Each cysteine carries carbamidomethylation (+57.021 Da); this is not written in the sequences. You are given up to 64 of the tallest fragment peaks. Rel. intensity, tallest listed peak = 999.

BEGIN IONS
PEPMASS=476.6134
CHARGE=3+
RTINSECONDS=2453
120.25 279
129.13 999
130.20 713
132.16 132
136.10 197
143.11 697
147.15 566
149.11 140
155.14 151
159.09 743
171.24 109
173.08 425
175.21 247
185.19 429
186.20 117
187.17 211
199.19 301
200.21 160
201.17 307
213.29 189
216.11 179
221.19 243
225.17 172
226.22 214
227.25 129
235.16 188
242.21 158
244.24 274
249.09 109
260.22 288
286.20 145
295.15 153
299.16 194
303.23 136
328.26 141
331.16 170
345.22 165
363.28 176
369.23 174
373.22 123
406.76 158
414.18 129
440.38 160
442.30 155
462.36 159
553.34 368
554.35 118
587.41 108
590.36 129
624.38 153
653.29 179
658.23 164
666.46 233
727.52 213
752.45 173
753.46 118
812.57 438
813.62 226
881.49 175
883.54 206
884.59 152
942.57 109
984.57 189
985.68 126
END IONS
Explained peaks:
| m/z | ion |
|---|---|
| 147.15 | y1 +K |
| 260.22 | y2 +L |
| 373.22 | y3 +I |
| 187.17 | y3 2+ |
| 587.41 | y5 +DV |
| 812.57 | y7 +PK |
| 406.76 | y7 2+ |
| 883.54 | y8 +A |
| 442.30 | y8 2+ |
| 984.57 | y9 +T |
| 658.23 | y12 2+ +SGW |
| 201.17 | b2 +LS |
| 129.13 | y1-H2O |
| 242.21 | y2-H2O |
| 173.08 | a2 |
| 159.09 | Imm-W |
| 813.62 | y7 13C |
| 985.68 | y9 13C |
Candidates:
- LSGWTAPKDVILK (prob. 98%)
Modifications: none | Chemical formula: C67H110N16O18 | Calculated monoisotopic mass: 1426.8184 Da | Error: -0.0 ppm | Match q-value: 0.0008 | Order taken from the database: G3-W4, P7-K8, D9-V10

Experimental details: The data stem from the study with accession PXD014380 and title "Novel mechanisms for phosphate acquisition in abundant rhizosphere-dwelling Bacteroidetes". The analysed material came from Flavobacterium sp. 316. Sample details: strain: DSM2064 (UW101); treatment: phosphate replete; dose: 1.4 mM KH2PO4; medium: Minimal A medium with glucose. Proteins were cut into peptides with trypsin. For these measurements the instrument was Orbitrap Fusion ETD. Fragment m/z values are accurate only to about 0.5.